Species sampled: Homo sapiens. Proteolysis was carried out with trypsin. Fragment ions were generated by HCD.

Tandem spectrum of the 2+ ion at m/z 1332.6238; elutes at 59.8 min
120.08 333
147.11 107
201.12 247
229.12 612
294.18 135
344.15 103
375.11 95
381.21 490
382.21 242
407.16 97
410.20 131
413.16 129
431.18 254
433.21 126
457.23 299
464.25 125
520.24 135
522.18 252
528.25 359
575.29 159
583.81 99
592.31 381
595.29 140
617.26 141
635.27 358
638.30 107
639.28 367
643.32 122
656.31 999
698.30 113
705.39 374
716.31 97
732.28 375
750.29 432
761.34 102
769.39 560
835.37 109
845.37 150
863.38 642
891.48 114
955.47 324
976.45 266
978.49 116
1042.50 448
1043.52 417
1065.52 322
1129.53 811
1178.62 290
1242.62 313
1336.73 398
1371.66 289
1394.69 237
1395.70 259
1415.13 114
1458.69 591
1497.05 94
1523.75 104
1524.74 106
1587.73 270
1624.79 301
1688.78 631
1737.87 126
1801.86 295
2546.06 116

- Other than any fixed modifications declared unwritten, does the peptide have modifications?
  Yes, the peptide has oxidation on M20.

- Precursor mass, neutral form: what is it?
  Result 2663.233 Da; calc: (m/z − 1.00728) × 2.

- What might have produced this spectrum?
  IDLDSDGFLTESELSSWIQM[Oxidation]SFK
Probability: 99%

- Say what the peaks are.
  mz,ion
147.11,y1 +K
294.18,y2 +F
381.21,y3 +S
528.25,y4 +M[Oxidation]
656.31,y5 +Q
769.39,y6 +I
955.47,y7 +W
1042.50,y8 +S
1129.53,y9 +S
1242.62,y10 +L
1371.66,y11 +E
1458.69,y12 +S
1587.73,y13 +E
1688.78,y14 +T
1801.86,y15 +L
229.12,b2 +ID
457.23,b4 +LD
716.31,b7 +SDG
863.38,b8 +F
976.45,b9 +L
464.25,y4-CH4SO
592.31,y5-CH4SO
638.30,y5-H2O
639.28,y5-NH3
705.39,y6-CH4SO
891.48,y7-CH4SO
1178.62,y10-CH4SO
1394.69,y12-CH4SO
1624.79,y14-CH4SO
1737.87,y15-CH4SO
698.30,b7-H2O
845.37,b8-H2O
201.12,a2
344.15,internal DLD
375.11,internal DSDG
407.16,internal SDGF
431.18,internal DLDS
433.21,internal DGFL
120.08,imm(F)
1395.70,y12-CH4SO isotope

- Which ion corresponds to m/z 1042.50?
  m/z 1042.50 is identified as y8, representing the last 8 residues (SWIQMSFK), charge 1+.

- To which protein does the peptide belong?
  Reticulocalbin-2 (RCN2, Q14257), residues 73 to 95.